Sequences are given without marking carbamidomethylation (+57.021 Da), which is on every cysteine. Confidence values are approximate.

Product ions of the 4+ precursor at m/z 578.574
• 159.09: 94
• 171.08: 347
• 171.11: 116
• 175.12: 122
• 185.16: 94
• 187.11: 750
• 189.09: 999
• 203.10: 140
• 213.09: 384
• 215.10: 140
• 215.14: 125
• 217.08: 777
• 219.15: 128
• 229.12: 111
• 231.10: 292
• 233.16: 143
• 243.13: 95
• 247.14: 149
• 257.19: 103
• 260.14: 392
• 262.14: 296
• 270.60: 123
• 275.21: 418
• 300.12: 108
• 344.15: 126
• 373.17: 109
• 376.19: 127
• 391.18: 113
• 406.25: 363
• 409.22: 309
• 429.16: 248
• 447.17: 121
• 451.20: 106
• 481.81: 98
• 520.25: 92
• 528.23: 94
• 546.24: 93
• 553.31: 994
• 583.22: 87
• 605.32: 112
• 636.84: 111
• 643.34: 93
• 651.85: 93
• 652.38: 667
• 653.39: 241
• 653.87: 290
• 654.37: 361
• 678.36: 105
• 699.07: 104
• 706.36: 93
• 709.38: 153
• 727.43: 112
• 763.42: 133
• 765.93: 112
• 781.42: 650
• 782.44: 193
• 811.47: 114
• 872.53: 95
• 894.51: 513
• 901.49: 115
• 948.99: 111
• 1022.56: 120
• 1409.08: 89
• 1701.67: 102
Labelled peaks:
mz,ion
275.21,y2 +KK
406.25,y3 +M
553.31,y4 +F
652.38,y5 +V
781.42,y6 +E
894.51,y7 +L
1022.56,y8 +Q
699.07,y17+++
217.08,b2 +SE
447.17,b4 +TE
546.24,b5 +V
901.49,b8 +KKV
709.38,b12++
765.93,b13++ +L
257.19,y2-H2O
763.42,y6-H2O
300.12,b3-H2O
429.16,b4-H2O
528.23,b5-H2O
636.84,b11-NH3++
189.09,a2
203.10,int. ET-CO
213.09,int. ET-H2O
215.14,int. LE-CO
219.15,int. VF-CO
229.12,int. EV
231.10,int. ET
243.13,int. LE
247.14,int. VF
260.14,int. MK
376.19,int. EVF
Putative peptide: SETEVKKVFLQQLEVFMKK
Reliability: confident
Mods: none | Formula: C106H175N25O30S | Intensity explained: 62% | Backbone bonds with an ion: 11 of 18 | Residues the ladder does not order: S1-E2, T3-E4, K6-V8, F9-Q11

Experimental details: Taxonomy: Homo sapiens. Recorded for this sample: material: urine; method: MStern blot, Q Exactive, 75 min gradient, DDA. Digest: trypsin. Method used for fragmentation: HCD.